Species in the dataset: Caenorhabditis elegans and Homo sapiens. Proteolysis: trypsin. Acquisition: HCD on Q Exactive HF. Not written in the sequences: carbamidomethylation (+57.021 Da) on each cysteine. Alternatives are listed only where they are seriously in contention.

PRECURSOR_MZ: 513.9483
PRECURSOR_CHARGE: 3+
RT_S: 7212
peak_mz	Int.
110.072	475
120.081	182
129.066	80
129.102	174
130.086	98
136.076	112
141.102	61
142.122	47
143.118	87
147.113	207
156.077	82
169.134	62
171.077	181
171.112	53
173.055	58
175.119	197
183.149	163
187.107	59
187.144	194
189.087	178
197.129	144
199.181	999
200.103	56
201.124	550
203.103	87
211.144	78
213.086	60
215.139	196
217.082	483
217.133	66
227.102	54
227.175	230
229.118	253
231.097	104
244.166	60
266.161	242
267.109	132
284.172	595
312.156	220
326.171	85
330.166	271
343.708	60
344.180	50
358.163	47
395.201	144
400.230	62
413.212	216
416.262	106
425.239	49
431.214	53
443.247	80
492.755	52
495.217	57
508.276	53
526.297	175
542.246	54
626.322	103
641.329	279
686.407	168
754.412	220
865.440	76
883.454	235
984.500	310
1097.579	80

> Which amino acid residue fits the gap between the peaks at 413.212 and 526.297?
Gap of 113.085 observed, consistent with residue mass 113.084 for leucine or isoleucine (L/I).

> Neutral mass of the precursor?
It comes to 1538.823 Da, via (m/z − 1.00728) × 3.

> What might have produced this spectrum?
LLTDLTEIDLEHK (prob. 99%)

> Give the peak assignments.
110.07 [immonium H], 129.10 [y1-H2O], 130.09 [y1-NH3], 147.11 [y1], 187.14 [int(LT-CO)], 189.09 [int(TD-CO)], 197.13 [int(LT-H2O)], 199.18 [a2], 201.12 [int(DL-CO)], 203.10 [int(TE-CO)], 213.09 [int(TE-H2O)], 215.14 [int(LT)], 217.08 [int(TD)], 227.18 [b2], 229.12 [int(DL)], 231.10 [int(TE)], 266.16 [y2-H2O], 267.11 [int(EH)], 284.17 [y2], 312.16 [y5-H2O 2+], 326.17 [int(LTE-H2O)], 330.17 [int(LTD)], 344.18 [int(LTE)], 358.16 [int(EID)], 395.20 [y3-H2O], 413.21 [y3], 425.24 [b4-H2O], 431.21 [int(TDLT)], 443.25 [b4], 492.76 [y8 2+], 495.22 [int(DLEH)], 508.28 [precursor-NH3 3+], 526.30 [y4], 641.33 [y5], 754.41 [y6], 865.44 [y7-H2O], 883.45 [y7], 984.50 [y8], 1097.58 [y9]

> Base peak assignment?
m/z 199.181, ion a2, the first 2 residues (LL), charge 1+, minus CO.